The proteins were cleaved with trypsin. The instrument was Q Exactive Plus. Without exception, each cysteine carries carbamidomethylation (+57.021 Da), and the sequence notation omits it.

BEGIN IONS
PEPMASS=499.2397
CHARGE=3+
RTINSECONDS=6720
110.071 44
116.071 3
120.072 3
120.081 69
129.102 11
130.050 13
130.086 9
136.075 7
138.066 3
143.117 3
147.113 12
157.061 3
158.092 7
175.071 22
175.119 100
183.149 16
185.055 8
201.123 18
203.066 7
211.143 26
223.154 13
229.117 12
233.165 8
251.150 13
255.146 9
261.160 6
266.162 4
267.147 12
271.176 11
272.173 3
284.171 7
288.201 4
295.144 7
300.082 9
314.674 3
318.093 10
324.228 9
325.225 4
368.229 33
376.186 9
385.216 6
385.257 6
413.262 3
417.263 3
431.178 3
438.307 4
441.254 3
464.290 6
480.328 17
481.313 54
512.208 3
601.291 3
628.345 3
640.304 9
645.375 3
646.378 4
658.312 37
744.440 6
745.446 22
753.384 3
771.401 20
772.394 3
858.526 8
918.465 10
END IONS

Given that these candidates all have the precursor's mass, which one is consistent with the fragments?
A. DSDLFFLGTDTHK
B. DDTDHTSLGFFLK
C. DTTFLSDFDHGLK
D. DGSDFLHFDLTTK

A.

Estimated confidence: 0.99
Peak labels:
147.113 → y1
284.171 → y2
385.216 → y3
601.291 → y5
658.312 → y6
771.401 → y7
918.465 → y8
203.066 → b2
318.093 → b3
431.178 → b4
129.102 → y1-H2O
130.086 → y1-NH3
266.162 → y2-H2O
267.147 → y2-NH3
640.304 → y6-H2O
753.384 → y7-H2O
185.055 → b2-H2O
300.082 → b3-H2O
175.071 → a2
376.186 → internal-DLF
110.071 → immonium H
120.081 → immonium F